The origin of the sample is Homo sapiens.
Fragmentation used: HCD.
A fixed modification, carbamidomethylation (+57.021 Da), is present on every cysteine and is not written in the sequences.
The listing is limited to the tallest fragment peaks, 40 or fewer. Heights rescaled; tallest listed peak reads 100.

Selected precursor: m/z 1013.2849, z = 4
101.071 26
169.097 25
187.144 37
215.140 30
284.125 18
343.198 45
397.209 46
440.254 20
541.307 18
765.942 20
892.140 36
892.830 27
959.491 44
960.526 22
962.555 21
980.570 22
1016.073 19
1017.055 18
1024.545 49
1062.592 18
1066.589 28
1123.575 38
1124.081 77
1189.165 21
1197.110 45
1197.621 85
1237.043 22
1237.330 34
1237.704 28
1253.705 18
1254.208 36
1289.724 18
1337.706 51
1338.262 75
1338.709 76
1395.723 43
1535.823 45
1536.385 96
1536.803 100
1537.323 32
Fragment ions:
| m/z | ion |
|---|---|
| 959.491 | y17++ |
| 1123.575 | y20++ |
| 1197.110 | y21++ |
| 1337.706 | y24++ |
| 892.140 | y24+++ |
| 1535.823 | y28++ |
| 215.140 | b2 |
| 343.198 | b3 |
| 440.254 | b4 |
| 541.307 | b5 |
| 187.144 | a2 |
| 284.125 | internal-DPA |
| 397.209 | internal-PAID |
| 101.071 | Imm-Q |
| 1124.081 | y20++ 13C |
| 1197.621 | y21++ 13C |
ID: TIQPTPQTIPAIDPALFNTISQGDVRLTPEDFARAQK, high, 90%
Molecular formula: C180H289N49O57; Intensity explained: 43%; From protein: Vacuolar protein sorting-associated protein VTA1 homolog (VTA1, Q9NP79); Position in protein: 238-274; Measured neutral mass: 4049.110 Da; Order not fixed by the main ion series: T1-I2, P6-I9, P10-D13, P14-L16, N18-I20, S21-K37